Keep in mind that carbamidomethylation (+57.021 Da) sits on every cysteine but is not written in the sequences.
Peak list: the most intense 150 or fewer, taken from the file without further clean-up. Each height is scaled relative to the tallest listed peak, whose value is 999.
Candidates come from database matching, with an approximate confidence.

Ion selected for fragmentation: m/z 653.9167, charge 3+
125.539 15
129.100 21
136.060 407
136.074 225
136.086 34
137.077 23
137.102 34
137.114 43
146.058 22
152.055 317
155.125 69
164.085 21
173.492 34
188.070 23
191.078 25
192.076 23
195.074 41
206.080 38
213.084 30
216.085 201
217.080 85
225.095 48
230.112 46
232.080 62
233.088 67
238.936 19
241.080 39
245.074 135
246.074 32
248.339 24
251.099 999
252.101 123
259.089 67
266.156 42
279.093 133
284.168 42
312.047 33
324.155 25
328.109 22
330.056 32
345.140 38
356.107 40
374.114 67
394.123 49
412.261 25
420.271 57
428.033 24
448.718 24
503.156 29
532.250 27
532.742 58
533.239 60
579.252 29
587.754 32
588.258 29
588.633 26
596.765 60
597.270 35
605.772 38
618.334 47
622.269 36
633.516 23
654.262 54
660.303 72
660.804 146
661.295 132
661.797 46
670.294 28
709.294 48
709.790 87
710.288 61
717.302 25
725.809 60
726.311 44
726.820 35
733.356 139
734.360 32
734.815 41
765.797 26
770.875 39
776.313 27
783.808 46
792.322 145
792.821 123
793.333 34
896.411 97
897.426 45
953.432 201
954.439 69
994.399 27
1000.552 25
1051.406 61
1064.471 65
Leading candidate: DYDEEEQGYDS[Phospho]EK[Label:13C(6)15N(2)]EK[Label:13C(6)15N(2)]
Reliability: 99%
Lower-ranked matches: none in contention
Molecular formula: C65[13C]12H111N14[15N]4O39P | Calculated monoisotopic mass: 1958.7277 Da | Error: +0.3 ppm | Bond coverage: 7 of 14 | Protein: Serine/arginine-rich splicing factor 11 (SRSF11, Q05519) | Position in protein: 424-438
Ions assigned: immonium Y 136.074, immonium Y iso1 137.077, y1-H2O 137.114, y1 155.125, int. DE-CO 217.080, int. EE-H2O 241.080, int. DE 245.074, int. DE iso1 246.074, a2 251.099, a2 iso1 252.101, int. EE 259.089, y2-H2O 266.156, b2 279.093, y2 284.168, int. DEE-H2O 356.107, int. DEE 374.114, b3 394.123, y3 420.271, y7-H3PO4++ 448.718, int. DEEE 503.156, y10-H3PO4++ 605.772, y5-H3PO4 618.334, y11-H3PO4++ 670.294, y6-H3PO4 733.356, y6-H3PO4 iso1 734.360, y12-H3PO4++ 734.815, y12++ 783.808, y13-H3PO4++ 792.322, y13-H3PO4++ iso1 792.821, y13-H3PO4++ iso2 793.333, y7-H3PO4 896.411, y7-H3PO4 iso1 897.426, y8-H3PO4 953.432, y8-H3PO4 iso1 954.439, y7 994.399, y8 1051.406

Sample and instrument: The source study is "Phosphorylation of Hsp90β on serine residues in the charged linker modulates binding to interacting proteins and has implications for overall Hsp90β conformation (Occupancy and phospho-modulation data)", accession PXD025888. The sample derives from Homo sapiens. Tandem mass spectra were obtained on Orbitrap Fusion.